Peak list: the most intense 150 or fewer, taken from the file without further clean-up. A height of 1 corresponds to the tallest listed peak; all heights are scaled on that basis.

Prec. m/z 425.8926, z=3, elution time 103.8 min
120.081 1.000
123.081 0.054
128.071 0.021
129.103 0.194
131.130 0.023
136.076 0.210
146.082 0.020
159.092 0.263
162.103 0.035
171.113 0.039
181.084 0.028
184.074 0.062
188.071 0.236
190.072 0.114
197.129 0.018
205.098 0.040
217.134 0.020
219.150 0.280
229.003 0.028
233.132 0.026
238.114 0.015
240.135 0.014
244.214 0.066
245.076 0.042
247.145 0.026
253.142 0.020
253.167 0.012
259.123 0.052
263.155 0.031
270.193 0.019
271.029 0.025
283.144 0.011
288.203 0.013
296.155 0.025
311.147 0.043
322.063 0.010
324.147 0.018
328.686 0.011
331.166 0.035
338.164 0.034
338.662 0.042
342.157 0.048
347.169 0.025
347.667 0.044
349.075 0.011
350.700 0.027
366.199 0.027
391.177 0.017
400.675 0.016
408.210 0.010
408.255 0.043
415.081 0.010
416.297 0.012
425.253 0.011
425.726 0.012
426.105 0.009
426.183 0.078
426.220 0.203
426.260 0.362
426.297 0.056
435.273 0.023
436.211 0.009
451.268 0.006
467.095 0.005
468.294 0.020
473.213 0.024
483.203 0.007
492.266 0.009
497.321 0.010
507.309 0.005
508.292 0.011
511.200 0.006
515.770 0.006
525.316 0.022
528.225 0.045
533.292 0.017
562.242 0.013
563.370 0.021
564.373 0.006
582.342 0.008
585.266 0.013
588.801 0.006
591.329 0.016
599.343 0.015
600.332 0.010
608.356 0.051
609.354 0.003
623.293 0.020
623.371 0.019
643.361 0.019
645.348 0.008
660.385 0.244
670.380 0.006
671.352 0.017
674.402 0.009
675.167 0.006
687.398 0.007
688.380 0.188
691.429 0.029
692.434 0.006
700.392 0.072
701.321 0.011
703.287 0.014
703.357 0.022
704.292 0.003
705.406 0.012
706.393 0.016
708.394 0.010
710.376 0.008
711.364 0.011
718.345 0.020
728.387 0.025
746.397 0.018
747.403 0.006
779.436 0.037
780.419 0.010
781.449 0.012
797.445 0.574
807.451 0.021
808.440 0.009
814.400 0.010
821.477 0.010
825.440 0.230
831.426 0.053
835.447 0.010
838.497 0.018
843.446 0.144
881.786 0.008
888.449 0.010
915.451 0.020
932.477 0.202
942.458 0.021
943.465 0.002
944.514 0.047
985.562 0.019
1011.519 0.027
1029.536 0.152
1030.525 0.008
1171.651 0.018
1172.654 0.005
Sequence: VFPTLRGYHW (0.99)
PTMs: none; Formula: C63H86N16O13; Precursor error: -0.0 ppm; Matched intensity: 37%; Protein: Acyloxyacyl hydrolase (AOAH, P28039); Protein positions: 192-201; Neutral mass: 1274.656 Da
Explained peaks: 120.081 = imm. F, 136.076 = imm. Y, 159.092 = imm. W, 205.098 = y(1), 219.150 = a(2), 247.145 = b(2), 324.147 = y(2)-H2O, 342.157 = y(2), 468.294 = int PTLR, 525.316 = int PTLRG, 562.242 = y(4), 588.801 = y(9)^2+, 688.380 = int PTLRGY, 701.321 = y(5)-NH3, 718.345 = y(5), 814.400 = y(6)-NH3, 831.426 = y(6), 915.451 = y(7)-NH3, 932.477 = y(7), 1011.519 = y(8)-H2O, 1029.536 = y(8)

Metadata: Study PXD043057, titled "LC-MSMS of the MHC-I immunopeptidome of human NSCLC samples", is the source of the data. The material is from Homo sapiens. Sample conditions: material: lung tumor tissue; clinical group: non-small cell lung carcinoma; extract: MHC class I immunoprecipitation (W6/32), eluted peptides. No protease was used to prepare these peptides. Instrument used: orbitrap.